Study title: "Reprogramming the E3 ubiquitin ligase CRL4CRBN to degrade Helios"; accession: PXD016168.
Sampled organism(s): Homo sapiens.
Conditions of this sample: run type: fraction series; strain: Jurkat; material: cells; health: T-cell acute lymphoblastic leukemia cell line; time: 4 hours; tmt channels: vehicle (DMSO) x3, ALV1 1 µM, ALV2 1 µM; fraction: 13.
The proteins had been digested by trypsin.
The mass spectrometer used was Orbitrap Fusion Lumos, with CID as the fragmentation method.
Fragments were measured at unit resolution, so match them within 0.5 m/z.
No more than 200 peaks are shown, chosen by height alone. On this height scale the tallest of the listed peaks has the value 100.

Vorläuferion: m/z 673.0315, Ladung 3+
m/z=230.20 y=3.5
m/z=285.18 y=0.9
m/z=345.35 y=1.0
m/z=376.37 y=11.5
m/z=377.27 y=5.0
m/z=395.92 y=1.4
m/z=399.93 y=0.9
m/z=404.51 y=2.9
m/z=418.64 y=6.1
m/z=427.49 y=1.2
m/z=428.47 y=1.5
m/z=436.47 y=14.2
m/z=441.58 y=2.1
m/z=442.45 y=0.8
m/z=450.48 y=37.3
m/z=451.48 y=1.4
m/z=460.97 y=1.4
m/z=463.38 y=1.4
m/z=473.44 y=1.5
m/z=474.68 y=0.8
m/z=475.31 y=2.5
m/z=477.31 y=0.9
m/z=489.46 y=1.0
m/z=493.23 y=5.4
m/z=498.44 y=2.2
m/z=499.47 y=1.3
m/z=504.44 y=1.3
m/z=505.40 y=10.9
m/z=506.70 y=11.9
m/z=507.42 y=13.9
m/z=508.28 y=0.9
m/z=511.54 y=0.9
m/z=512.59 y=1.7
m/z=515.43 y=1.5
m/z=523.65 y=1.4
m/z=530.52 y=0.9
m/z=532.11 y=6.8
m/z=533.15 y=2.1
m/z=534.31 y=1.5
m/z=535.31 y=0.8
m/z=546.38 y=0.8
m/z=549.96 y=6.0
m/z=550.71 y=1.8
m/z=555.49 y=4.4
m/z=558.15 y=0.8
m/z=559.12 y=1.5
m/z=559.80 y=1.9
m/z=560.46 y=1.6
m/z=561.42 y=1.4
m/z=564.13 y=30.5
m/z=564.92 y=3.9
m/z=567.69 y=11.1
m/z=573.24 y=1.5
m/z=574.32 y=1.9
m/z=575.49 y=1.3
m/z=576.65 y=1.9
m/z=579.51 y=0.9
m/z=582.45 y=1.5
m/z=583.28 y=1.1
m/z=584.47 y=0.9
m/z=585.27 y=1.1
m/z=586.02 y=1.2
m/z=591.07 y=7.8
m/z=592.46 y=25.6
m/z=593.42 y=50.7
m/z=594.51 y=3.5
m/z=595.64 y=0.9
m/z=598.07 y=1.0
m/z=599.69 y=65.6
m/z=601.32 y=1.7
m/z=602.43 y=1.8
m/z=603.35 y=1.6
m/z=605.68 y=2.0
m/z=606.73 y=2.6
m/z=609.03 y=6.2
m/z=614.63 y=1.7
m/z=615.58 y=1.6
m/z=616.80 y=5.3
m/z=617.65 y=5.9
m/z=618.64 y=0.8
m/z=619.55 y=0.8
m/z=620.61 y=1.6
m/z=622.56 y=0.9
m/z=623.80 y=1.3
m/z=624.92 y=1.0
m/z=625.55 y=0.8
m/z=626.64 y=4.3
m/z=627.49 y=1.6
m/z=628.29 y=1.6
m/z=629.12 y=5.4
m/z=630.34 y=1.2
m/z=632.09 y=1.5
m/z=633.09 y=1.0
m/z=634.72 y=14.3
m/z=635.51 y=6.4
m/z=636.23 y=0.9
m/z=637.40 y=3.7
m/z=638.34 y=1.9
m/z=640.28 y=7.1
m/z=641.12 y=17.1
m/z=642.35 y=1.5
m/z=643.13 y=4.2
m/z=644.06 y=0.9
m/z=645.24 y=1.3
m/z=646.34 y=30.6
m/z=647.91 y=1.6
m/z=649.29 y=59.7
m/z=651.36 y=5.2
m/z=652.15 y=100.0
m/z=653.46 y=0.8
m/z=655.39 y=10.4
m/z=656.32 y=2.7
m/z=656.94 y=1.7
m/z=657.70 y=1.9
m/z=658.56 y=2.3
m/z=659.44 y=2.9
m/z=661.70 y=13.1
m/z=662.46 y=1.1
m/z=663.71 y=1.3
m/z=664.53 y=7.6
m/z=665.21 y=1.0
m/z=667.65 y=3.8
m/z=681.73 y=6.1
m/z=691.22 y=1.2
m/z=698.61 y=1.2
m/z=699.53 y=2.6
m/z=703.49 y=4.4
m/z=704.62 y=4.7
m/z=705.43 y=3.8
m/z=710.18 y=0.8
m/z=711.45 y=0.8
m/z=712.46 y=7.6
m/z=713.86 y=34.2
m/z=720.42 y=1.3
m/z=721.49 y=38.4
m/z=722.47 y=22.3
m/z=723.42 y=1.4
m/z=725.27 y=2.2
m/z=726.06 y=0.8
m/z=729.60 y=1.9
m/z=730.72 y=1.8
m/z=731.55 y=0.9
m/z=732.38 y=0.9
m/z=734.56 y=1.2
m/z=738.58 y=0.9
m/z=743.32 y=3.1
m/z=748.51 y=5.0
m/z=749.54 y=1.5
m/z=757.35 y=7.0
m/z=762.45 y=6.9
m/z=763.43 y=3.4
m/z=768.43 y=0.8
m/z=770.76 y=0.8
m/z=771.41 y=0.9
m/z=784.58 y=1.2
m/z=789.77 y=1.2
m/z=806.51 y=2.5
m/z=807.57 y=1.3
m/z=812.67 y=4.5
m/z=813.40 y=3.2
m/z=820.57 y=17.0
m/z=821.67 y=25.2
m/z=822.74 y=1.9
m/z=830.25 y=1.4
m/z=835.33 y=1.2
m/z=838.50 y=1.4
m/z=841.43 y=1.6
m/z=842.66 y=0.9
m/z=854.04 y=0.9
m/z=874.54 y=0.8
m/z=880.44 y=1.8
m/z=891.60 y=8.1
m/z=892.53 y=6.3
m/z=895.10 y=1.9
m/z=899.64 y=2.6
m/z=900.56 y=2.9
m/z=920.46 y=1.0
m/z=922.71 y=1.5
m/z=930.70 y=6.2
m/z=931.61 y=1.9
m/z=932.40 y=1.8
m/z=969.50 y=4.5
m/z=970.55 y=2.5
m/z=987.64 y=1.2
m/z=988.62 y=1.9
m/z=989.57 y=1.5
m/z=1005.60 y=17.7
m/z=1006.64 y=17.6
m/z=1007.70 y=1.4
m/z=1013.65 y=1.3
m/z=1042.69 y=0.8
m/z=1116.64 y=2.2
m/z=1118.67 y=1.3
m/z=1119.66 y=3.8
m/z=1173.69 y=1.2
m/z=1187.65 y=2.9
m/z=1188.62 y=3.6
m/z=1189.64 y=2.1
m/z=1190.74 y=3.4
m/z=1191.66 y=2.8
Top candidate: [+229.1629]-M[+15.9949]ALSNHLNAVESEK[+229.1629]
Estimated confidence: 0.99
PTMs: a TMT 6/10/11-plex tag on the N-terminus, oxidation on M1 and a TMT 6/10/11-plex tag on K14
Formula: C80[13C]8H147N21[15N]2O28S
Calculated mass: 2016.0716 Da
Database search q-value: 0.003
Source protein: Kinesin light chain 1 (KLC1, Q07866)
Protein's organism: Homo sapiens
Residues whose order the peaks leave open: M1-N5
What each peak is:
y1	376.37
b6(2+)	450.48
y2	505.40
b7(2+)	506.70
b8(2+)	564.13
y3	592.46
b9(2+)	599.69
b10(2+)	649.29
y4-H2O	703.49
b11(2+)	713.86
y4	721.49
y4+i	722.47
b5	762.45
b5+i	763.43
y5	820.57
b13(2+)	821.67
y6	891.60
b6	899.64
y7	1005.60